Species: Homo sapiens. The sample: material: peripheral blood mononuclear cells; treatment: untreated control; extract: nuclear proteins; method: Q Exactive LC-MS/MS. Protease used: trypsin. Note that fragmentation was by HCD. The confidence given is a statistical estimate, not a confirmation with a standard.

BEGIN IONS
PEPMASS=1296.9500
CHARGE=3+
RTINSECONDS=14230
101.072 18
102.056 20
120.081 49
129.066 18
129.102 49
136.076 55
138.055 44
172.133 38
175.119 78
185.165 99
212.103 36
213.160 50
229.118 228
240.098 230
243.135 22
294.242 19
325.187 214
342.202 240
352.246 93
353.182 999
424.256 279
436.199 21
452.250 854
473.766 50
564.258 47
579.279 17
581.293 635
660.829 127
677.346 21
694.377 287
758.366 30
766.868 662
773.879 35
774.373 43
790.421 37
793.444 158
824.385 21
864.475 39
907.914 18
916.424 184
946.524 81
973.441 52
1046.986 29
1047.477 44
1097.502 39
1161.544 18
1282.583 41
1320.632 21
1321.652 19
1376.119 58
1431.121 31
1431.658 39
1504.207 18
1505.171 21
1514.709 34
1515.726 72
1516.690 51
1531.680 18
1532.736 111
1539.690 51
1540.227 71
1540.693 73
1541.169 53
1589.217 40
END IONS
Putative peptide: Q(+0.98)QLVELVAEQADLEQTFNPSDPDC(+57.02)VDRLLQC(+57.02)TR
ID confidence: fairly confident
Next best: nothing close
Mods: deamidation on Q1, carbamidomethylation on C24 and carbamidomethylation on C31; Mass error: -0.6 ppm; Backbone bonds with an ion: 18 of 32; From protein: Apoptosis inhibitor 5 (API5, Q9BZZ5); Residues: 211-243; Order not fixed by the main ion series: Q1-L6, E9-D12, L13-E14, P19-S20, P22-D23, C24-D26, C31-T32
Ion assignments: 101.072 Imm-Q, 102.056 a1, 120.081 Imm-F, 175.119 y1, 185.165 internal LV-CO, 212.103 internal NP, 213.160 internal LV, 229.118 internal VE, 240.098 b2-H2O, 243.135 internal EL, 342.202 internal LVE, 353.182 b3-H2O, 436.199 y3, 452.250 b4-H2O, 473.766 y7++, 564.258 y4, 581.293 b5-H2O, 660.829 y10++, 677.346 y5, 694.377 b6-H2O, 758.366 y12-NH3++, 766.868 y12++, 790.421 y6, 793.444 b7-H2O, 824.385 y13++, 864.475 b8-H2O, 907.914 y15-NH3++, 916.424 y15++, 946.524 y7, 973.441 y16++, 1046.986 y17++, 1097.502 y18++, 1161.544 y19++, 1282.583 y21++, 1320.632 y10, 1431.121 y24-NH3++, 1504.207 y25++, 1514.709 y12-H2O, 1515.726 y12-NH3, 1532.736 y12, 1539.690 y26++, 1589.217 y27++